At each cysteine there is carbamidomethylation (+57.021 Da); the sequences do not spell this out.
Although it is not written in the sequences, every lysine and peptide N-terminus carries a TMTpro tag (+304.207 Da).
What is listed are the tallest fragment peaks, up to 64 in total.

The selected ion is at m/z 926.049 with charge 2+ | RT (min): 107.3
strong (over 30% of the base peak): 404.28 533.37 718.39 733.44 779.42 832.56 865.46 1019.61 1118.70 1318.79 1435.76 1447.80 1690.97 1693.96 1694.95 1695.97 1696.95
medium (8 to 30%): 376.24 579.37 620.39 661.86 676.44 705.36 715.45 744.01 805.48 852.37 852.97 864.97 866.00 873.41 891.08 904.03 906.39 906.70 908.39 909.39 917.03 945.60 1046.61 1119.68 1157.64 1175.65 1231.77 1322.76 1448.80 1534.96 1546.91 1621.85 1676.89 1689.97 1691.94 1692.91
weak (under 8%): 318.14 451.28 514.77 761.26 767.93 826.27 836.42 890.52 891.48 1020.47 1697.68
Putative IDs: {"VESIVLTEFIVAAR": "99%"}
Mods: only the fixed ones; Elemental formula: C79[13C]7H144N18[15N]2O24; Calculated mass: 1850.0838 Da; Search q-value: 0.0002; Protein match: Transcriptional regulator, TetR family (KY5_0171c, A0A291Q0G4); Location: 108-121; Species: Streptomyces formicae
Ion assignments: a1 (376.24), b1 (404.28), b2 (533.37), b3 (620.39), y6 (676.44), b4-18 (715.45), b4 (733.44), y7 (805.48), b5 (832.56), y8 (906.39), precursor-18^2 (917.03), b6 (945.60), y9 (1019.61), y9+i (1020.47), b7 (1046.61), y10 (1118.70), y10+i (1119.68), b8-18 (1157.64), b8 (1175.65), y11 (1231.77), y12 (1318.79), b9 (1322.76), b10 (1435.76), y13 (1447.80), y13+i (1448.80), b11 (1534.96), b13 (1676.89)

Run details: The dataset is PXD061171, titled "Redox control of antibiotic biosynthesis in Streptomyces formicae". Organism of origin: Streptomyces formicae. Sample conditions: material: whole-cell biomass; medium: SFM agar; time: 5 days growth. Protein digestion was performed with trypsin. Which instrument and fragmentation? Orbitrap Eclipse and CID. Low-resolution MS/MS; allow 0.5 m/z on fragment masses.